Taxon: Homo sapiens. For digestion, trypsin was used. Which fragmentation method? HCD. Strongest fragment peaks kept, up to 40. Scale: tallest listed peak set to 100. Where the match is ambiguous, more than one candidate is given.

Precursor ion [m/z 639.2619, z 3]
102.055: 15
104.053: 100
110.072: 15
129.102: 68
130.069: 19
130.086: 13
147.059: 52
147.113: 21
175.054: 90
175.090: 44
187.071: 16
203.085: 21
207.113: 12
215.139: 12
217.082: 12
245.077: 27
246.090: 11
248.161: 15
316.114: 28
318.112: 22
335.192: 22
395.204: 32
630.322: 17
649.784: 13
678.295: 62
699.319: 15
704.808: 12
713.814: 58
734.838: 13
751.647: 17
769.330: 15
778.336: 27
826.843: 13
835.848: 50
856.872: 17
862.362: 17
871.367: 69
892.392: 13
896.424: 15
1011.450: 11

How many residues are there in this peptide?
The peptide is 18 residues long.

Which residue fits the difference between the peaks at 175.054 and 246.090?
A difference of 71.036 is observed; it matches alanine (A), residue mass 71.037.

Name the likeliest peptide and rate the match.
{"[+43.0058]-MADEAGSEADHEGTHSTK": 0.99}

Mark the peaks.
102.06: immonium E
104.05: immonium M
110.07: immonium H
129.10: y1-H2O
130.09: y1-NH3
147.06: a1
147.11: y1
175.05: b1
187.07: int AD
217.08: int SE
245.08: int DE
246.09: b2
248.16: y2
316.11: int ADE
335.19: y3
630.32: y6
649.78: y12++
678.30: y13++
704.81: y14-H2O++
713.81: y14++
769.33: y15-H2O++
778.34: y15++
826.84: y16-H2O++
835.85: y16++
862.36: y17-H2O++
871.37: y17++
896.42: y8
1011.45: y9

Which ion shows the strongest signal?
At m/z 104.053: immonium M, corresponding to the immonium ion of methionine.

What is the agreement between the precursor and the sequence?
The m/z should be 639.2623 in theory, so the error is -0.6 ppm.